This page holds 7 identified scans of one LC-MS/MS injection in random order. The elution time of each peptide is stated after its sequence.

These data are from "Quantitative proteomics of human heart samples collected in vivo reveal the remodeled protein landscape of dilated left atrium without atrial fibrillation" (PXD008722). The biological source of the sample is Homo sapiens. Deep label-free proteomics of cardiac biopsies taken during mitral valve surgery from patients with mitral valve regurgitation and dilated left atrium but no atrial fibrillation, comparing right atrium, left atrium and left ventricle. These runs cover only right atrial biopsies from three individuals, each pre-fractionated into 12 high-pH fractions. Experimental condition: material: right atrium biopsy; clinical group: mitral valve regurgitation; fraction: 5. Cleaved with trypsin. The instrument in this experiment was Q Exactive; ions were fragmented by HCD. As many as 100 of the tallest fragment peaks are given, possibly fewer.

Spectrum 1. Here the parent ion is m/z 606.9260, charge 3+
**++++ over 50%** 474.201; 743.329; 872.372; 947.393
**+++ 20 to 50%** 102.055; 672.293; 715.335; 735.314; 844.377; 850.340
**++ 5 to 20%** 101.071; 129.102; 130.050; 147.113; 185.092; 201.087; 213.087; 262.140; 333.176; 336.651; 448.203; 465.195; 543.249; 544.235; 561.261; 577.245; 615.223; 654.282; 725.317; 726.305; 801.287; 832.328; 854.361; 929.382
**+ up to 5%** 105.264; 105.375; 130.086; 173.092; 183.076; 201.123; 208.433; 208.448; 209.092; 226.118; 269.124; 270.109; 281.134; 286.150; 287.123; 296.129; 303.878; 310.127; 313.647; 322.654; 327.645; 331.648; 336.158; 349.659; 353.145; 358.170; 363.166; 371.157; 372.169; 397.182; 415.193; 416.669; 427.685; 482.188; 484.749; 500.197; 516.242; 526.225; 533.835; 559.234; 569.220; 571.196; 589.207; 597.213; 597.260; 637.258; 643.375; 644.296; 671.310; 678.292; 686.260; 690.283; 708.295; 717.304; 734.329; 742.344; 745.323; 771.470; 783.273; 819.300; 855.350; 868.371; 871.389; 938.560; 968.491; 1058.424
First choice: Q(+0.98)REEQAEPDGTEDADK
Chance of being right: 0.99
Other contenders: -
Ion assignments:
  147.11 y(1)
  262.14 y(2)
  333.18 y(3)
  448.20 y(4)
  577.25 y(5)
  678.29 y(6)
  735.31 y(7)
  850.34 y(8)
  947.39 y(9)
  474.20 y(9)²⁺
  286.15 b(2)
  415.19 b(3)
  544.24 b(4)
  672.29 b(5)
  336.65 b(5)²⁺
  743.33 b(6)
  372.17 b(6)²⁺
  872.37 b(7)
  129.10 y(1)-H2O
  130.09 y(1)-NH3
  559.23 y(5)-H2O
  717.30 y(7)-H2O
  832.33 y(8)-H2O
  416.67 y(8)-H2O²⁺
  929.38 y(9)-H2O
  465.20 y(9)-H2O²⁺
  1058.42 y(10)-H2O
  269.12 b(2)-NH3
  397.18 b(3)-H2O
  526.23 b(4)-H2O
  654.28 b(5)-H2O
  327.65 b(5)-H2O²⁺
  725.32 b(6)-H2O
  726.31 b(6)-NH3
  363.17 b(6)-H2O²⁺
  854.36 b(7)-H2O
  855.35 b(7)-NH3
  427.69 b(7)-H2O²⁺
  102.06 a(1)
  516.24 a(4)
  644.30 a(5)
  715.34 a(6)
  844.38 a(7)
  173.09 internal AE-CO
  183.08 internal AE-H2O
  185.09 internal PD-CO
  201.09 internal AE
  213.09 internal PD
  270.11 internal PDG
  371.16 internal PDGT
  500.20 internal PDGTE
  543.25 internal REEQ
  615.22 internal PDGTED
  101.07 Q immonium
tR = 9.2 min

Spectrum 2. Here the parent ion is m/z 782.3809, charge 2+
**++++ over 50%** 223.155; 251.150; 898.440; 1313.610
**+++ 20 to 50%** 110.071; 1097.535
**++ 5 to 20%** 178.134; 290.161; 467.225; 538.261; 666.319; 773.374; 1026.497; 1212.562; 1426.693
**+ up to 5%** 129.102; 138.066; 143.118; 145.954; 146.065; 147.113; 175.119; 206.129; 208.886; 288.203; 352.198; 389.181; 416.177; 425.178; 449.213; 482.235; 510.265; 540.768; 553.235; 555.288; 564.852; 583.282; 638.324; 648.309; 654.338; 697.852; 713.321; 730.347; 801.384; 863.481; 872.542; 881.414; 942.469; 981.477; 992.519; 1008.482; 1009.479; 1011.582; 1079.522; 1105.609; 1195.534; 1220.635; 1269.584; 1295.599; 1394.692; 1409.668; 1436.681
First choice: HITDAQPAFTGSYR
Chance of being right: 0.99
Other contenders: -
Ion assignments:
  175.12 y(1)
  482.24 y(4)
  583.28 y(5)
  730.35 y(6)
  801.38 y(7)
  898.44 y(8)
  1026.50 y(9)
  1097.54 y(10)
  1212.56 y(11)
  1313.61 y(12)
  1426.69 y(13)
  251.15 b(2)
  352.20 b(3)
  467.23 b(4)
  538.26 b(5)
  666.32 b(6)
  981.48 b(9)
  713.32 y(6)-NH3
  881.41 y(8)-NH3
  1008.48 y(9)-H2O
  1009.48 y(9)-NH3
  1079.52 y(10)-H2O
  1195.53 y(11)-NH3
  1295.60 y(12)-H2O
  1409.67 y(13)-NH3
  449.21 b(4)-H2O
  648.31 b(6)-H2O
  223.16 a(2)
  510.27 a(5)
  638.32 a(6)
  773.37 p-H2O²⁺
  416.18 internal TDAQ
  110.07 H immonium
tR = 24.1 min

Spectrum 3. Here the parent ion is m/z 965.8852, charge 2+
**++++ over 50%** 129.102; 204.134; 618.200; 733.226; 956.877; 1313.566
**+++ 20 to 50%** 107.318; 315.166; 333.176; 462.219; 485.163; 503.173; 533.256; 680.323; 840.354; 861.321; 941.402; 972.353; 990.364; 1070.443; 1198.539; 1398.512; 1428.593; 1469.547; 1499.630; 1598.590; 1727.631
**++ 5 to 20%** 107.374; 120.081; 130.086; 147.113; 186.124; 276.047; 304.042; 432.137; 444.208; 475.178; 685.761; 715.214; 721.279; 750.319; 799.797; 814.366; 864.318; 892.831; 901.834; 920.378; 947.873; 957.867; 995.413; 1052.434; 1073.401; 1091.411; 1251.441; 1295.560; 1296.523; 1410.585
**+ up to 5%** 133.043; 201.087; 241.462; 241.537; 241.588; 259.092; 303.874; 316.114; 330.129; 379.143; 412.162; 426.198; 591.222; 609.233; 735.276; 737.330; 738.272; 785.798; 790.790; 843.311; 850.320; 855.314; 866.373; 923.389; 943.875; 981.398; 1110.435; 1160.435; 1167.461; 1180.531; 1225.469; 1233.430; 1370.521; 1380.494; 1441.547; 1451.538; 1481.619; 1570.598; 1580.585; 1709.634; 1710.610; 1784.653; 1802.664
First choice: C(+39.99)C(+57.02)KADDKETC(+57.02)FAEEGK
Chance of being right: 0.90
Other contenders: -
Ion assignments:
  147.11 y(1)
  204.13 y(2)
  333.18 y(3)
  462.22 y(4)
  533.26 y(5)
  680.32 y(6)
  840.35 y(7)
  941.40 y(8)
  1070.44 y(9)
  1198.54 y(10)
  1313.57 y(11)
  1428.59 y(12)
  1499.63 y(13)
  750.32 y(13)²⁺
  814.37 y(14)²⁺
  304.04 b(2)
  432.14 b(3)
  503.17 b(4)
  618.20 b(5)
  733.23 b(6)
  861.32 b(7)
  990.36 b(8)
  1091.41 b(9)
  1251.44 b(10)
  1398.51 b(11)
  1469.55 b(12)
  735.28 b(12)²⁺
  1598.59 b(13)
  799.80 b(13)²⁺
  1727.63 b(14)
  864.32 b(14)²⁺
  1784.65 b(15)
  892.83 b(15)²⁺
  129.10 y(1)-H2O
  130.09 y(1)-NH3
  186.12 y(2)-H2O
  315.17 y(3)-H2O
  444.21 y(4)-H2O
  923.39 y(8)-H2O
  1052.43 y(9)-H2O
  1180.53 y(10)-H2O
  1295.56 y(11)-H2O
  1410.59 y(12)-H2O
  1481.62 y(13)-H2O
  485.16 b(4)-H2O
  715.21 b(6)-H2O
  843.31 b(7)-H2O
  972.35 b(8)-H2O
  1073.40 b(9)-H2O
  1233.43 b(10)-H2O
  1380.49 b(11)-H2O
  1451.54 b(12)-H2O
  1580.59 b(13)-H2O
  790.79 b(13)-H2O²⁺
  1709.63 b(14)-H2O
  1710.61 b(14)-NH3
  855.31 b(14)-H2O²⁺
  276.05 a(2)
  475.18 a(4)
  1370.52 a(11)
  1441.55 a(12)
  1570.60 a(13)
  956.88 p-H2O²⁺
  201.09 internal AE
  259.09 internal EE
  316.11 internal EEG
  330.13 internal AEE
  379.14 internal C(+57.02)FA
  120.08 F immonium
  133.04 C(cam) immonium
tR = 18.7 min

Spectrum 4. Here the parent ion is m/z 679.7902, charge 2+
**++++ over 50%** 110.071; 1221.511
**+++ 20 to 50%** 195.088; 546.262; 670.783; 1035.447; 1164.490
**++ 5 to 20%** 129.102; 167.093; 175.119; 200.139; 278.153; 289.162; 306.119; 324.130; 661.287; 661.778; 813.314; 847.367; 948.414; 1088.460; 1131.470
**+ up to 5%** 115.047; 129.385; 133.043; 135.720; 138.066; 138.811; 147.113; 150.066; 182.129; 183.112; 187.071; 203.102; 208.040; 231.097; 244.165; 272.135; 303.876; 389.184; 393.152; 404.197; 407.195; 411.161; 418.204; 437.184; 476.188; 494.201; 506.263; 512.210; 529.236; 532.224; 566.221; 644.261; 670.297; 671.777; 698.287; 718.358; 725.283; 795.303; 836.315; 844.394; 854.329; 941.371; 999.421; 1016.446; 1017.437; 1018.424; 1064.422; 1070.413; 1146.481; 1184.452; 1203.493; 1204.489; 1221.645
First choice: HGESTWN(+0.98)QENR
Chance of being right: 0.99
Other contenders: -
Ion assignments:
  175.12 y(1)
  289.16 y(2)
  418.20 y(3)
  546.26 y(4)
  661.29 y(5)
  847.37 y(6)
  948.41 y(7)
  1035.45 y(8)
  1164.49 y(9)
  1221.51 y(10)
  195.09 b(2)
  324.13 b(3)
  411.16 b(4)
  512.21 b(5)
  698.29 b(6)
  813.31 b(7)
  941.37 b(8)
  1070.41 b(9)
  1184.45 b(10)
  272.14 y(2)-NH3
  529.24 y(4)-NH3
  644.26 y(5)-NH3
  1017.44 y(8)-H2O
  1018.42 y(8)-NH3
  1146.48 y(9)-H2O
  1203.49 y(10)-H2O
  1204.49 y(10)-NH3
  306.12 b(3)-H2O
  393.15 b(4)-H2O
  494.20 b(5)-H2O
  795.30 b(7)-H2O
  167.09 a(2)
  670.30 a(6)
  670.78 p-H2O²⁺
  187.07 internal GE
  110.07 H immonium
tR = 9.9 min

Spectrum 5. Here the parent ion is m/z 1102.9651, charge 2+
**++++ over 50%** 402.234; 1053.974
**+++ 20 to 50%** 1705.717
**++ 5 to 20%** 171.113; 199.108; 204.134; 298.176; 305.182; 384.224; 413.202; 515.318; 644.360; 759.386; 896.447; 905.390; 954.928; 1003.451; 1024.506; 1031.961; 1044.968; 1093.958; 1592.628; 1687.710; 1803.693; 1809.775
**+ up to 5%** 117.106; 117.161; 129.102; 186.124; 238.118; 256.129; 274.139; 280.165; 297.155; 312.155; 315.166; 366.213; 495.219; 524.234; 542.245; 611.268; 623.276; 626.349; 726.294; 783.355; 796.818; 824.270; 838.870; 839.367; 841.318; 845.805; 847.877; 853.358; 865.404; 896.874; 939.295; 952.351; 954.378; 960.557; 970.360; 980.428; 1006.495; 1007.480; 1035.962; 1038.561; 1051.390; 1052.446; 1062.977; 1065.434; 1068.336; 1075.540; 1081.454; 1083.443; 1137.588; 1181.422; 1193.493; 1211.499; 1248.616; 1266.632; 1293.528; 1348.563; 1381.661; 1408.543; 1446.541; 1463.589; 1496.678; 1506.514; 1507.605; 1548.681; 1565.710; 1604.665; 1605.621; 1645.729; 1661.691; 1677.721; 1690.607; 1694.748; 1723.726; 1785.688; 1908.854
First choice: TPVDES(+79.97)DDEIQHDEIPTGK
Chance of being right: 0.99
Other contenders: -
Ion assignments:
  204.13 y(2)
  305.18 y(3)
  402.23 y(4)
  515.32 y(5)
  644.36 y(6)
  759.39 y(7)
  896.45 y(8)
  1024.51 y(9)
  1137.59 y(10)
  1266.63 y(11)
  1381.66 y(12)
  1496.68 y(13)
  896.87 y(15)²⁺
  954.38 y(16)²⁺
  1052.45 y(18)²⁺
  199.11 b(2)
  298.18 b(3)
  413.20 b(4)
  542.25 b(5)
  824.27 b(7)
  939.30 b(8)
  1068.34 b(9)
  1181.42 b(10)
  1446.54 b(12)
  1690.61 b(14)
  845.81 b(14)²⁺
  1803.69 b(15)
  129.10 y(1)-H2O
  186.12 y(2)-H2O
  384.22 y(4)-H2O
  626.35 y(6)-H2O
  1006.50 y(9)-H2O
  1007.48 y(9)-NH3
  1248.62 y(11)-H2O
  1565.71 y(14)-H3PO4
  783.36 y(14)-H3PO4²⁺
  1694.75 y(15)-H3PO4
  847.88 y(15)-H3PO4²⁺
  1809.78 y(16)-H3PO4
  905.39 y(16)-H3PO4²⁺
  1908.85 y(17)-H3PO4
  954.93 y(17)-H3PO4²⁺
  1003.45 y(18)-H3PO4²⁺
  280.17 b(3)-H2O
  524.23 b(5)-H2O
  611.27 b(6)-H3PO4
  726.29 b(7)-H3PO4
  841.32 b(8)-H3PO4
  970.36 b(9)-H3PO4
  1083.44 b(10)-H3PO4
  1211.50 b(11)-H3PO4
  1348.56 b(12)-H3PO4
  1463.59 b(13)-H3PO4
  1592.63 b(14)-H3PO4
  796.82 b(14)-H3PO4²⁺
  1705.72 b(15)-H3PO4
  1785.69 b(15)-H2O
  853.36 b(15)-H3PO4²⁺
  171.11 a(2)
  1053.97 p-H3PO4²⁺
  1093.96 p-H2O²⁺
  238.12 internal PTG-H2O
  256.13 internal PTG
  312.16 internal PVD
  495.22 internal HDEI
tR = 30.6 min

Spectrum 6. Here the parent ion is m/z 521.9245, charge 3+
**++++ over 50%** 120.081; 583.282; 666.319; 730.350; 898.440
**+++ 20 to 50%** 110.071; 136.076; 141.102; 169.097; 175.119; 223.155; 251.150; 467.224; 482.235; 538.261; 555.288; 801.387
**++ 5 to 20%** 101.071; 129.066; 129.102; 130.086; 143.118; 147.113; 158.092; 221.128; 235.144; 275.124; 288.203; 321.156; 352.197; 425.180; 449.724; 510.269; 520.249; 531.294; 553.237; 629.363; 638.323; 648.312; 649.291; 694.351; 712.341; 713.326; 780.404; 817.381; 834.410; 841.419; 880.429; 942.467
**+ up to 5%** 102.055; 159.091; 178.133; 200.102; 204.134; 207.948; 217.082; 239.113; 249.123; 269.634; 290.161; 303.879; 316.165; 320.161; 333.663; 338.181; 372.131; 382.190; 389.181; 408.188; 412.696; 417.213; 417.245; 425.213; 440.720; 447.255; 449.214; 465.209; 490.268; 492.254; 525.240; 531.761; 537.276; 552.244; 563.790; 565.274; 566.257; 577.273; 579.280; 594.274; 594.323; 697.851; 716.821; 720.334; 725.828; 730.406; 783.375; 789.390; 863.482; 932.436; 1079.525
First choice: HITDAQPAFTGSYR
Chance of being right: 0.99
Other contenders: -
Ion assignments:
  175.12 y(1)
  338.18 y(2)
  425.21 y(3)
  482.24 y(4)
  583.28 y(5)
  730.35 y(6)
  801.39 y(7)
  898.44 y(8)
  449.72 y(8)²⁺
  251.15 b(2)
  352.20 b(3)
  467.22 b(4)
  538.26 b(5)
  269.63 b(5)²⁺
  666.32 b(6)
  333.66 b(6)²⁺
  382.19 b(7)²⁺
  834.41 b(8)
  158.09 y(1)-NH3
  321.16 y(2)-NH3
  408.19 y(3)-NH3
  465.21 y(4)-NH3
  565.27 y(5)-H2O
  566.26 y(5)-NH3
  712.34 y(6)-H2O
  713.33 y(6)-NH3
  783.38 y(7)-H2O
  880.43 y(8)-H2O
  440.72 y(8)-H2O²⁺
  1079.53 y(10)-H2O
  449.21 b(4)-H2O
  520.25 b(5)-H2O
  648.31 b(6)-H2O
  649.29 b(6)-NH3
  817.38 b(8)-NH3
  223.16 a(2)
  510.27 a(5)
  638.32 a(6)
  141.10 internal PA-CO
  169.10 internal PA
  200.10 internal AQ
  217.08 internal TD
  221.13 internal FT-CO
  249.12 internal FT
  316.17 internal PAF
  320.16 internal AFT
  417.21 internal PAFT
  101.07 Q immonium
  110.07 H immonium
  120.08 F immonium
  136.08 Y immonium
tR = 24.1 min

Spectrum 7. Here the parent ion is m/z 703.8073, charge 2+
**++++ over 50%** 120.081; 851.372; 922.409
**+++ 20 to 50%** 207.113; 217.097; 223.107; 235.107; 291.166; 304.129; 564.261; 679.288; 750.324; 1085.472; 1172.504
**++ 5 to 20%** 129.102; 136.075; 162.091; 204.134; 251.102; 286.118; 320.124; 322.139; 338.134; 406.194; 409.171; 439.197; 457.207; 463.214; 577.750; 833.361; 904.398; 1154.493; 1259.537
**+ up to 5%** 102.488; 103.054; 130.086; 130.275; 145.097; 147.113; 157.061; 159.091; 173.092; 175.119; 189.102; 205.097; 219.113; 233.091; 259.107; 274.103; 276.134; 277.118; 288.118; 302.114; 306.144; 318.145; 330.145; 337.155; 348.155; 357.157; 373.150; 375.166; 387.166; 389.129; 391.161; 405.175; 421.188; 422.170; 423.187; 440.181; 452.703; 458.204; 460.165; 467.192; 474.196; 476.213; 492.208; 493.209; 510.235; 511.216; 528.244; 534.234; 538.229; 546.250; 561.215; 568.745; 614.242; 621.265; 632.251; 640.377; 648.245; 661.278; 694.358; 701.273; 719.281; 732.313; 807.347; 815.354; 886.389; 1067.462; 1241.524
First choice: FSSYATADTGDSGK
Chance of being right: 0.99
Other contenders: -
Ion assignments:
  147.11 y(1)
  204.13 y(2)
  291.17 y(3)
  406.19 y(4)
  463.21 y(5)
  564.26 y(6)
  679.29 y(7)
  750.32 y(8)
  851.37 y(9)
  922.41 y(10)
  1085.47 y(11)
  1172.50 y(12)
  1259.54 y(13)
  235.11 b(2)
  322.14 b(3)
  129.10 y(1)-H2O
  130.09 y(1)-NH3
  546.25 y(6)-H2O
  661.28 y(7)-H2O
  732.31 y(8)-H2O
  833.36 y(9)-H2O
  904.40 y(10)-H2O
  452.70 y(10)-H2O²⁺
  1067.46 y(11)-H2O
  534.23 y(11)-H2O²⁺
  1154.49 y(12)-H2O
  577.75 y(12)-H2O²⁺
  1241.52 y(13)-H2O
  621.27 y(13)-H2O²⁺
  217.10 b(2)-H2O
  304.13 b(3)-H2O
  467.19 b(4)-H2O
  538.23 b(5)-H2O
  207.11 a(2)
  145.10 internal AT-CO
  173.09 internal AT
  223.11 internal SY-CO
  233.09 internal SY-H2O
  251.10 internal SY
  274.10 internal DTG
  288.12 internal TAD
  320.12 internal SSY-H2O
  338.13 internal SSY
  389.13 internal DTGD
  409.17 internal SSYA
  423.19 internal SYAT
  120.08 F immonium
  136.08 Y immonium
tR = 17.4 min